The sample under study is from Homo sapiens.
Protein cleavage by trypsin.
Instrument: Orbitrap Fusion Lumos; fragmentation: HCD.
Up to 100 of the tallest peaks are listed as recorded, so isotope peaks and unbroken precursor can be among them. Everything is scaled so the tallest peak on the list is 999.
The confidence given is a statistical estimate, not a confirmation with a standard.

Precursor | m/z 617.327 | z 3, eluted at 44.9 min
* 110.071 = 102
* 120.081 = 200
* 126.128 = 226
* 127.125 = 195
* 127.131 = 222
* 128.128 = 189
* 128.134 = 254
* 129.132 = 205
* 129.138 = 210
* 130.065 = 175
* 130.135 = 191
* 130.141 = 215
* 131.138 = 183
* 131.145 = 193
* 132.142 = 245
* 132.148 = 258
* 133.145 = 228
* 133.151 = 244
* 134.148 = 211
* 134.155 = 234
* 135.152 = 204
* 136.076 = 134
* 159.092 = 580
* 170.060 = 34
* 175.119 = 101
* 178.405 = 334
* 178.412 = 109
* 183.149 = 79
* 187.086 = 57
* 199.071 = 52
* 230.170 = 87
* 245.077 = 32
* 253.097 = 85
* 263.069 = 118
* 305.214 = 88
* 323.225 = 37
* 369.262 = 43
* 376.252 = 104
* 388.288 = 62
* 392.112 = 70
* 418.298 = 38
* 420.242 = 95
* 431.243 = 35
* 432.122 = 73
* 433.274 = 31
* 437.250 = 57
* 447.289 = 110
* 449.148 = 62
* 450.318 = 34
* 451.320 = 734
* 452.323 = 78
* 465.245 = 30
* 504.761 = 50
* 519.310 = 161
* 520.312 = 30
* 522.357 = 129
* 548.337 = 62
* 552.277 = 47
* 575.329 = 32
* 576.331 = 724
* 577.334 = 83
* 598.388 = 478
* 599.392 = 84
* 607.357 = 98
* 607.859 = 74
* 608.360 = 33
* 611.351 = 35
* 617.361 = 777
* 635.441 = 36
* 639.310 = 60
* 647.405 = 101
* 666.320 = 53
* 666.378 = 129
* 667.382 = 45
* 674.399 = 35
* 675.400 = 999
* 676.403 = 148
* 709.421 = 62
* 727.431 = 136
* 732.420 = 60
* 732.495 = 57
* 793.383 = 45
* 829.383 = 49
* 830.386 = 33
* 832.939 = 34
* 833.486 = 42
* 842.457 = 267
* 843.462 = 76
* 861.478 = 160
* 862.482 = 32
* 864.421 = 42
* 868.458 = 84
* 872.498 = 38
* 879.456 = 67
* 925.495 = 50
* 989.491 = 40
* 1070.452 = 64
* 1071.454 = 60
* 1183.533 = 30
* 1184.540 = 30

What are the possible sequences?
(+304.21)-AAEVWM(+15.99)DEFK(+304.21)
Estimated confidence: confident, 99%

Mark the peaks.
| m/z | ion |
|---|---|
| 120.081 | immonium F |
| 126.128 | reporter |
| 127.125 | reporter |
| 127.131 | reporter |
| 128.128 | reporter |
| 128.134 | reporter |
| 129.132 | reporter |
| 129.138 | reporter |
| 130.135 | reporter |
| 130.141 | reporter |
| 131.138 | reporter |
| 131.145 | reporter |
| 132.142 | reporter |
| 132.148 | reporter |
| 133.145 | reporter |
| 133.151 | reporter |
| 134.148 | reporter |
| 134.155 | reporter |
| 135.152 | reporter |
| 159.092 | immonium W |
| 245.077 | DE internal |
| 263.069 | M(+15.99)D internal |
| 305.214 | intact tag |
| 376.252 | b1 |
| 392.112 | M(+15.99)DE internal |
| 447.289 | b2 |
| 449.148 | WM(+15.99)D internal |
| 451.320 | y1 |
| 452.323 | y1 13C |
| 548.337 | a3 |
| 576.331 | b3 |
| 577.334 | b3 13C |
| 598.388 | y2 |
| 599.392 | y2 13C |
| 647.405 | a4 |
| 675.400 | b4 |
| 676.403 | b4 13C |
| 709.421 | y3-H2O |
| 727.431 | y3 |
| 833.486 | a5 |
| 842.457 | y4 |
| 843.462 | y4 13C |
| 861.478 | b5 |
| 862.482 | b5 13C |
| 925.495 | y5-CH4SO |
| 989.491 | y5 |

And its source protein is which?
Polypeptide N-acetylgalactosaminyltransferase 12 (GALNT12, Q8IXK2), residues 383 to 392.

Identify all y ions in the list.
y1, y2, y3, y4 and y5.

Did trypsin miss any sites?
It has none.